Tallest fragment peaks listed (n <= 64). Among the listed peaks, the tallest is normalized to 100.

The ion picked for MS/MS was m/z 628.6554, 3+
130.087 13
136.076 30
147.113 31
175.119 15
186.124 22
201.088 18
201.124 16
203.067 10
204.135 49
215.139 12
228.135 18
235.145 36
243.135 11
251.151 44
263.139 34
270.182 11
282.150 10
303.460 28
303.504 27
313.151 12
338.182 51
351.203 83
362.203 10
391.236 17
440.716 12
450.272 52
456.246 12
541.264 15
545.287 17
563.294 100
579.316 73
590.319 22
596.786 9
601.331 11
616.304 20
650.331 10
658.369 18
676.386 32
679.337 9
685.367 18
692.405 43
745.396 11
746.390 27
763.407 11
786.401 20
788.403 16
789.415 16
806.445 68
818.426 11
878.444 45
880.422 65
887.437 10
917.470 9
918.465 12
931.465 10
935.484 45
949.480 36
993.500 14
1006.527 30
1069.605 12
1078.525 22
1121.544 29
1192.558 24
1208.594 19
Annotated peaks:
| m/z | ion |
|---|---|
| 147.11 | y_1 |
| 204.14 | y_2 |
| 351.20 | y_3 |
| 450.27 | y_4 |
| 579.32 | y_5 |
| 692.41 | y_6 |
| 806.45 | y_7 |
| 935.48 | y_8 |
| 1006.53 | y_9 |
| 1121.54 | y_10 |
| 1208.59 | y_11 |
| 251.15 | b_2 |
| 338.18 | b_3 |
| 563.29 | b_5 |
| 282.15 | b_5++ |
| 676.39 | b_6 |
| 763.41 | b_7 |
| 878.44 | b_8 |
| 949.48 | b_9 |
| 1078.53 | b_10 |
| 1192.56 | b_11 |
| 596.79 | b_11++ |
| 130.09 | y_1-NH3 |
| 186.12 | y_2-H2O |
| 789.42 | y_7-NH3 |
| 917.47 | y_8-H2O |
| 918.47 | y_8-NH3 |
| 545.29 | b_5-H2O |
| 658.37 | b_6-H2O |
| 745.40 | b_7-H2O |
| 746.39 | b_7-NH3 |
| 931.47 | b_9-H2O |
| 201.09 | internal AE |
| 201.12 | internal LS |
| 203.07 | internal SD |
| 215.14 | internal LE-CO |
| 228.14 | internal NL |
| 243.14 | internal LE |
| 313.15 | internal SPQ |
| 456.25 | internal NLEV |
| 541.26 | internal PQLSD |
Match: LHSPQLSDAENLEVFGK
Confidence in the match: 0.99
Next best: none
Modifications: none | Precursor error: +1.0 ppm | Explained intensity: 72% | Cleavages seen: 14 of 16 | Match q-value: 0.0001 | Protein: 6-pyruvoyl tetrahydrobiopterin synthase (pr, P48611) | Protein positions: 21-37 | Precursor neutral mass: 1882.944 Da

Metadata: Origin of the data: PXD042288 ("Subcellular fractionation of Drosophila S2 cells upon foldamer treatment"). Origin (species): Drosophila melanogaster. Sample details: material: cultured cells; medium: Schneider's Drosophila medium; time: 48 h. The protease used was trypsin. Fragmentation by HCD; spectra measured on Q Exactive HF.